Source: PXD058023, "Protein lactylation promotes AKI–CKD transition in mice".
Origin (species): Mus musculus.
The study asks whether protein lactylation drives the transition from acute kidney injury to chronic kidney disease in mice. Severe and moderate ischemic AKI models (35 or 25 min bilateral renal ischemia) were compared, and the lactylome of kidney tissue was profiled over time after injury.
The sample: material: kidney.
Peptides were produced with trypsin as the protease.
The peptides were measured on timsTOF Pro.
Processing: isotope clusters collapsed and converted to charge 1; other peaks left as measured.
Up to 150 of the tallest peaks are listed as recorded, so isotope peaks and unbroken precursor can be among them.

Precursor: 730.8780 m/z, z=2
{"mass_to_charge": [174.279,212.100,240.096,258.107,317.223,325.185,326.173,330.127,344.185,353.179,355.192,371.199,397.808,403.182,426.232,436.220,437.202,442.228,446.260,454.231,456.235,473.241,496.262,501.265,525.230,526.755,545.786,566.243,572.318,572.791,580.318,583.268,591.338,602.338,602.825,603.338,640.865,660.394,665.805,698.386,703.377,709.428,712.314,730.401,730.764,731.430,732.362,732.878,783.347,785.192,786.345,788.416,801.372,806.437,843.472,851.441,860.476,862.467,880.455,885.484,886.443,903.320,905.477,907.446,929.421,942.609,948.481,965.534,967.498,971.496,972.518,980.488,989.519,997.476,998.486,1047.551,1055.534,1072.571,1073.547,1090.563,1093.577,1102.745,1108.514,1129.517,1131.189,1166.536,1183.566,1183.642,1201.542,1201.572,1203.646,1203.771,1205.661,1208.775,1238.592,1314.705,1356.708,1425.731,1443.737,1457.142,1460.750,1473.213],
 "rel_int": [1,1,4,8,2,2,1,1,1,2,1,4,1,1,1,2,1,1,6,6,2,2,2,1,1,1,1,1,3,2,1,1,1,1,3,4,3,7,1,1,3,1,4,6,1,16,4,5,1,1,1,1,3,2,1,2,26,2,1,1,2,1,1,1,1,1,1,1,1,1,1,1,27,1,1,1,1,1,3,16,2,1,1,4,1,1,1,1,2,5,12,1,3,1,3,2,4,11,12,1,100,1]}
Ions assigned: y3 (317.22), y4 (446.26), y5 (660.39), y7 (860.48), y8 (989.52), y9 (1090.56), y9^2 (545.79), y10 (1203.65), y10^2 (602.34), b2 (258.11), b3 (371.20), b7 (801.37), b10 (1201.57), y8-H2O (971.50), y9-H2O (1072.57), y9-NH3 (1073.55), y11-NH3 (1314.71), b2-H2O (240.10), b3-H2O (353.18), b4-H2O (454.23), b5-H2O (583.27), b6-H2O (712.31), b7-H2O (783.35), b8-H2O (997.48), b8-NH3 (998.49), b10-H2O (1183.57), precursor (1460.75), K[hydroxyisobutyryl]E-H2O internal (326.17), K[hydroxyisobutyryl]E internal (344.19)
Peptide: EQLTEEAK[hydroxyisobutyryl]EGIK
Chance of being right: 90%
Runners-up: nothing close
Chemical formula: C62H105N15O25
Precursor mass error: +0.6 ppm
Matched intensity: 63%
Backbone bonds with an ion: 8 of 11
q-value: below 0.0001
Source protein: DnaJ homolog subfamily B member 11 (Dnajb11, Q99KV1)
Species: Mus musculus
Measured neutral mass: 1459.741 Da
Order not fixed by the main ion series: E1-Q2, E6-A7, I11-K12